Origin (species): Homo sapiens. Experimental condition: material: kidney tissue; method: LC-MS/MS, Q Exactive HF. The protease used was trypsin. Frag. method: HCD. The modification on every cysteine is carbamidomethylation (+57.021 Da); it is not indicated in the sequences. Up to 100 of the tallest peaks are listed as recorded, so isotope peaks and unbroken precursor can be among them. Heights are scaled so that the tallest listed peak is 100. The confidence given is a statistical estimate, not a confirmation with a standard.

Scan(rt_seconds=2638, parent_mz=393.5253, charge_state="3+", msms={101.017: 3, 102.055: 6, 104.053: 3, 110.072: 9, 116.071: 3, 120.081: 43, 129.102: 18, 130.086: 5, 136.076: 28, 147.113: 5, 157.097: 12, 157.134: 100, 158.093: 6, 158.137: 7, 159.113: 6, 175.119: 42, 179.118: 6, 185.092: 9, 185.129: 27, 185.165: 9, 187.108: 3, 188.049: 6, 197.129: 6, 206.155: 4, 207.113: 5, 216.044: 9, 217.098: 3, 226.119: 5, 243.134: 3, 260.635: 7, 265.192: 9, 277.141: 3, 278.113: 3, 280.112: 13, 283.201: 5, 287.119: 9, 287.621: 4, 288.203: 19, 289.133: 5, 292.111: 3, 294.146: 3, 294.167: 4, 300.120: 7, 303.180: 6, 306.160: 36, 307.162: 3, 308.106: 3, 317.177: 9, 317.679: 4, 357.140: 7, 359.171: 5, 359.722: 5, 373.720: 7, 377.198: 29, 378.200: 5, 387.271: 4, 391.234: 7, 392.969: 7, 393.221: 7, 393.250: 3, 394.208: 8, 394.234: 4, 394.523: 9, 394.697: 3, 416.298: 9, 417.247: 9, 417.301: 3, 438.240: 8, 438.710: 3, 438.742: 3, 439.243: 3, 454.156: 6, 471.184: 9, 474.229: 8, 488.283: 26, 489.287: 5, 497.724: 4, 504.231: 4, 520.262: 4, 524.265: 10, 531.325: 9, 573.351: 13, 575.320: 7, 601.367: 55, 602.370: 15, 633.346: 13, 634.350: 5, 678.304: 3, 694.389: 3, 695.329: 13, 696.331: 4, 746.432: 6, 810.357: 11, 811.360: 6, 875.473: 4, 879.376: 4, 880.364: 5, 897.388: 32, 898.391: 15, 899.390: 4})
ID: AIPSDGNFAMR
Probability correct: 0.99
Molecular formula: C50H79N15O16S
Monoisotopic mass: 1177.5550 Da
Mass error: -0.8 ppm
Matched intensity: 46%
Source protein: Aromatic-L-amino-acid decarboxylase (DDC, P20711)
Protein's organism: Homo sapiens
Peaks accounted for:
Imm-M 104.053
Imm-F 120.081
internal-PS-CO 157.097
a(2) 157.134
y(1)-NH3 158.093
a(2) isotope 158.137
y(1) 175.119
internal-PS 185.092
b(2) 185.129
y(2)-NH3 289.133
internal-PSD 300.120
y(2) 306.160
y(2) isotope 307.162
internal-PSDG 357.140
y(3) 377.198
y(3) isotope 378.200
internal-PSDGN 471.184
y(9)(2+) 497.724
y(4) 524.265
y(6)-NH3 678.304
y(6) 695.329
y(6) isotope 696.331
y(7) 810.357
y(7) isotope 811.360
y(8)-H2O 879.376
y(8)-NH3 880.364
y(8) 897.388
y(8) isotope 898.391
y(8) 2nd isotope 899.390